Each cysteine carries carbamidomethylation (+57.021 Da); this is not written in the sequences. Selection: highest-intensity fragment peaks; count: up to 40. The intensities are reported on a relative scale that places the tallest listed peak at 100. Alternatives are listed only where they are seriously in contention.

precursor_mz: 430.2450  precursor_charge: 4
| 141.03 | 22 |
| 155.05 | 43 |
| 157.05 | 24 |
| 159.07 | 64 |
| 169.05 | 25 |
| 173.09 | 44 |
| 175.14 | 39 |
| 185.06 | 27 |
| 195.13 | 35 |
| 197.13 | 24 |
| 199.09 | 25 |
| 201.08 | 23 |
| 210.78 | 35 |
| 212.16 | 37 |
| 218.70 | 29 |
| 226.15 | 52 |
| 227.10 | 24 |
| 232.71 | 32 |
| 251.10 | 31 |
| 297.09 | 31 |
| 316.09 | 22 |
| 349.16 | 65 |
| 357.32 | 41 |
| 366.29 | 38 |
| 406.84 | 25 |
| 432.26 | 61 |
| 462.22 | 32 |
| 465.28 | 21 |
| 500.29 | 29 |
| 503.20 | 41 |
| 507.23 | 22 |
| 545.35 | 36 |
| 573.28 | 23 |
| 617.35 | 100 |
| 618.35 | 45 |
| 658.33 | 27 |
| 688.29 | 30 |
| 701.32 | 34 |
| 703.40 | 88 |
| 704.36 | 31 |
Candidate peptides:
1) APQAPLHSVVQQLHGK(+8.01) (confident)
Molecular formula: C70[13C]6H124N22[15N]2O21
Error: -0.3 ppm
Intensity explained: 23%
Bond coverage: 7 of 15
Protein: Ribosomal protein S6 kinase alpha-1 (RPS6KA1, Q15418)
Species: Homo sapiens
Fragment matches: y3 349.16; y1 155.05; b14+++ 503.20; y2 212.16; y4 462.22; b3 297.09; b2 169.05; y5-NH3 573.28; a2 141.03; b5 465.28

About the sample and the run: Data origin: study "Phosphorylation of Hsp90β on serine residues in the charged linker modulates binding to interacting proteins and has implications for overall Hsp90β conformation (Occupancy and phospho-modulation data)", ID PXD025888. In terms of species, the sample is from Homo sapiens. MS instrument: Orbitrap Fusion. MS2 resolution: low (0.5 m/z tolerance).